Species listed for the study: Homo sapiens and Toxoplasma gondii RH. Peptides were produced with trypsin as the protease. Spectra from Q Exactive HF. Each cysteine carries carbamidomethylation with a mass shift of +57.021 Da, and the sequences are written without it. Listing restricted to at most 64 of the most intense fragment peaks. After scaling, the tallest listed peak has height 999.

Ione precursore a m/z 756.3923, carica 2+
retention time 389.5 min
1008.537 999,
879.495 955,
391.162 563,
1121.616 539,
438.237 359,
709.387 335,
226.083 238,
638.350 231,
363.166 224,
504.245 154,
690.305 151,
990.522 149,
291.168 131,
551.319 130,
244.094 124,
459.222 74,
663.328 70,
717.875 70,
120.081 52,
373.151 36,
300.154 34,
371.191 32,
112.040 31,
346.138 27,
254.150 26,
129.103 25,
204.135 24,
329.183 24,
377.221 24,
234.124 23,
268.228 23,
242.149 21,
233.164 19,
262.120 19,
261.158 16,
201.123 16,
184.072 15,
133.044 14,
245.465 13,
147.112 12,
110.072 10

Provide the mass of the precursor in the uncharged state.
From (m/z − 1.00728) × 2 we get 1510.770 Da.

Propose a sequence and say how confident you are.
[Acetyl]-SNFLEGLASIFSGK (almost certain)

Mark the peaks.
120.08 -> immonium F, 129.10 -> y1-H2O, 147.11 -> y1, 201.12 -> internal SI, 204.14 -> y2, 226.08 -> b2-H2O, 233.16 -> internal FL-CO, 234.12 -> internal NF-CO, 242.15 -> internal GLA, 244.09 -> b2, 261.16 -> internal FL, 262.12 -> internal NF, 291.17 -> y3, 300.15 -> internal LEG, 329.18 -> internal GLAS, 363.17 -> a3, 371.19 -> internal EGLA, 373.15 -> b3-H2O, 391.16 -> b3, 438.24 -> y4, 504.25 -> b4, 551.32 -> y5, 638.35 -> y6, 690.31 -> b6, 709.39 -> y7, 879.50 -> y9, 990.52 -> y10-H2O, 1008.54 -> y10, 1121.62 -> y11

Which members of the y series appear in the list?
y1, y2, y3, y4, y5, y6, y7, y9, y10 and y11.

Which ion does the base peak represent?
m/z 1008.537 represents y10, namely the last 10 residues (EGLASIFSGK), charge 1+.

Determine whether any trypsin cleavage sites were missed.
None were missed.

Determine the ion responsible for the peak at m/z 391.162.
What appears at m/z 391.162 is b3, namely the first 3 residues (SNF), charge 1+.